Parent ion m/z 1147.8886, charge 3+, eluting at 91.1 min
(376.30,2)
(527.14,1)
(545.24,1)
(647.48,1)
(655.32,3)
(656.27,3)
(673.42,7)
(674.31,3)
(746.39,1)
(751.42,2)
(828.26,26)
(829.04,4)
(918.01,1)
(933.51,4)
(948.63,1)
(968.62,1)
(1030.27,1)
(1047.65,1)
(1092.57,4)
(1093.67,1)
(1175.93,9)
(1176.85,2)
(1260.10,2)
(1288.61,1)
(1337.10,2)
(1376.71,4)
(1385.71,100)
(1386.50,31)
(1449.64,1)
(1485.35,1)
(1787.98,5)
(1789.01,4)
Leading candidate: ETNEAQPPGPAPSDDAPLPGPGPSDVSDVAAEK[TMT6plex]
Probability: 0.90
PTMs: a TMT 6/10/11-plex tag on K33
Theoretical neutral mass: 3440.6422 Da
Matched intensity: 29%
Bond coverage: 7 of 32
Source protein: Monocarboxylate transporter 10 (Slc16a10, Q3U9N9)
Position in protein: 13-45
Protein's organism: Mus musculus
Measured neutral mass: 3440.644 Da
Residues whose order the peaks leave open: E1-Q6, P7-G9, P10-A11, P12-L18, P19-D25, S27-V29, A30-K33
Assigned peaks:
  647.48 y4+
  655.32 b6-H2O+
  673.42 b6+
  674.31 b6+ 13C
  828.26 y15++
  948.63 y7+
  1047.65 y8+
  1092.57 b11+
  1093.67 b11+ 13C
  1175.93 y22++
  1260.10 y24++
  1787.98 b18+
  1789.01 b18+ 13C

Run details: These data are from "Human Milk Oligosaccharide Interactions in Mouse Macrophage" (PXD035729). The biological material was derived from Mus musculus. The sample: strain: RAW 264.7; material: macrophage cells; extract: streptavidin enrichment of probe-crosslinked proteins. Digestion enzyme: trypsin. Fragmentation method: CID. Fragment masses are of low resolution, good to about 0.5 m/z.